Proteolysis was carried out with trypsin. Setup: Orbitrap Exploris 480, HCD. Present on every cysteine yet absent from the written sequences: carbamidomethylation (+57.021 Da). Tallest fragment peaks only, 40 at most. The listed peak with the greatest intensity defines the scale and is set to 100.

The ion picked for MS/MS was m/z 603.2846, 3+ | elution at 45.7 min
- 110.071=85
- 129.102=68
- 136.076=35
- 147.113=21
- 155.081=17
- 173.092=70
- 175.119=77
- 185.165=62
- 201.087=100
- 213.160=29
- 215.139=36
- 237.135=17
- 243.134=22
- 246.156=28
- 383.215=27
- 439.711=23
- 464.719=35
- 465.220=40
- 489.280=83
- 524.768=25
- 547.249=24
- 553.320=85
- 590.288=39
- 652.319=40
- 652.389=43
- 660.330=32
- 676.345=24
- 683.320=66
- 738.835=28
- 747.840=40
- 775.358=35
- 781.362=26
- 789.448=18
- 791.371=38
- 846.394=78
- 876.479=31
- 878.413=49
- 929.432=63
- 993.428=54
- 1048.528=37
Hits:
- AEIEGEMGDSHVGLHAR, probability 0.99
Modifications: none | Theoretical neutral mass: 1806.8319 Da | Matched intensity: 50% | Cleavages seen: 12 of 16 | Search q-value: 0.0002 | Order not shown by the fragments: A1-E2, G5-E6, G8-D9, G13-L14
Annotation: {"b2+": 201.087, "y5+": 553.320, "Imm-H": 110.071, "y1+": 175.119, "a2+": 173.092, "y13++": 683.320, "y6+": 652.389, "y14++": 747.840, "y11++": 590.288, "y10+": 1048.528, "internal EI-CO": 215.139, "y8+": 876.479, "y14-H2O++": 738.835, "y2+": 246.156, "y3+": 383.215, "y10++": 524.768, "internal EI": 243.134, "y7+": 789.448, "internal HV": 237.135}